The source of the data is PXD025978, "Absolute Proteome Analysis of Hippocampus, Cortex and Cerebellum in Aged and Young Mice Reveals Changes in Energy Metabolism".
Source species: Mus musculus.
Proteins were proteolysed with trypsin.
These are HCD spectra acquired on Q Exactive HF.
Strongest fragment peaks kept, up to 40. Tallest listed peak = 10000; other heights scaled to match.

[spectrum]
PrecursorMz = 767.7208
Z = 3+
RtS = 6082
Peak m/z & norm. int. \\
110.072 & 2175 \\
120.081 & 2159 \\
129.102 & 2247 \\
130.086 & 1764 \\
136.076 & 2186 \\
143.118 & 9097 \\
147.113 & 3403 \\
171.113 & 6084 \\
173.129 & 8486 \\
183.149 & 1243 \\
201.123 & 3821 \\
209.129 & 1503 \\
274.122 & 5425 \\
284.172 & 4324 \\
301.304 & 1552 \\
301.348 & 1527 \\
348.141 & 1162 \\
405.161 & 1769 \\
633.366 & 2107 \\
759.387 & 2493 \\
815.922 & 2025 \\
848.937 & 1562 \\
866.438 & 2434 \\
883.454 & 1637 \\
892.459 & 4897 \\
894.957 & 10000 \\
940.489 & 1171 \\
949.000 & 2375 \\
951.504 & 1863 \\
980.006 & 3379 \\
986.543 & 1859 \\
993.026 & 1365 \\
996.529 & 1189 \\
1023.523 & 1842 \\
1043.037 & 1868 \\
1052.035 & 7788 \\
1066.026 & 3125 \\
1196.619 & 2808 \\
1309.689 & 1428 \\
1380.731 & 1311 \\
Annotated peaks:
mz,ion
147.113,y1+ +K
284.172,y2+ +H
996.529,y8+
1196.619,y10+ +AE
1309.689,y11+ +I
1380.731,y12+ +A
848.937,y15++ +NTT
892.459,y16++ +S
949.000,y17++ +L
1066.026,y19++ +CM
171.113,b2+ +AV
274.122,b3+ +C
405.161,b4+ +M
129.102,y1-H2O+
130.086,y1-NH3+
883.454,y16-H2O++
940.489,y17-NH3++
143.118,a2+
173.129,internal LS-CO
201.123,internal LS
348.141,internal CML
110.072,imm. H
Shortlist:
1. AVCMLSNTTAIAEAWARLDHK, 99%
Elemental formula: C99H161N29O30S2; Calculated mass: 2300.1406 Da; Precursor error: +0.0 ppm; Backbone bonds with an ion: 11 of 20; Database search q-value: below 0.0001; Observed mass: 2300.141 Da; Residues the ladder does not order: A1-V2, N7-T9, A12-E13, A14-D19